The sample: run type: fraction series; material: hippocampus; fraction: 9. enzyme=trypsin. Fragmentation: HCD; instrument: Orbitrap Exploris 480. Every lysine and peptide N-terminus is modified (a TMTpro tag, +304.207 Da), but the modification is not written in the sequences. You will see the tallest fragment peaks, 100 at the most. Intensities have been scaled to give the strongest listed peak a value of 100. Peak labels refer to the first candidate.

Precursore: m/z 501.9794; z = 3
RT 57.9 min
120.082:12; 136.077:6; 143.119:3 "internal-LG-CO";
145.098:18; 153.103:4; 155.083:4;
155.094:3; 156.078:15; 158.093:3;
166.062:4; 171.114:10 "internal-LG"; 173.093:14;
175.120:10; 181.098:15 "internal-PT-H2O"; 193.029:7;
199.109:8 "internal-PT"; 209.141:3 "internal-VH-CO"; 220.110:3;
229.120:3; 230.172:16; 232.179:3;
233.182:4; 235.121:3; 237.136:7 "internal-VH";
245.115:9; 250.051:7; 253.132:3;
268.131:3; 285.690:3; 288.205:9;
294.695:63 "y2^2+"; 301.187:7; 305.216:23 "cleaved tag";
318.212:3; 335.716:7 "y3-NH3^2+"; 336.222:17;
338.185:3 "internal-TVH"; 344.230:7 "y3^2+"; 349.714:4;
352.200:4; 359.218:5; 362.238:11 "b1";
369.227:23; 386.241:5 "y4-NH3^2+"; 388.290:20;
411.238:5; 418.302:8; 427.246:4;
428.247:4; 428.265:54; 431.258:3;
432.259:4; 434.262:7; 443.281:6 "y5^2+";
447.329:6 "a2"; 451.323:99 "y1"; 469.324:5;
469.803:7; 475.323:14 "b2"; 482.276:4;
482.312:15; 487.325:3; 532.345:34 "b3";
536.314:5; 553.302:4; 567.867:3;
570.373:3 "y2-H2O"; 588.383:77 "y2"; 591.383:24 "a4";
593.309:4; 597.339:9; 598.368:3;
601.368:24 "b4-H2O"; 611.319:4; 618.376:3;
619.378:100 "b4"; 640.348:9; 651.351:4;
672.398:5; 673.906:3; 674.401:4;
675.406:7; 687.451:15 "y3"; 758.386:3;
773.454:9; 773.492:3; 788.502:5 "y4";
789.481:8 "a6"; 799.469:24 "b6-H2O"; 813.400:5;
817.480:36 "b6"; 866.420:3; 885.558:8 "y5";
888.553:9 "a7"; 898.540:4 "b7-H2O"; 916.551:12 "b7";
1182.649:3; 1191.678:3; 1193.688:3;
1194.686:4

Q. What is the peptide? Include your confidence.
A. GLGSPTVHK (99%)

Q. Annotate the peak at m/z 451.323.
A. The peak at m/z 451.323 is y1: the last residue (K), charge 1+.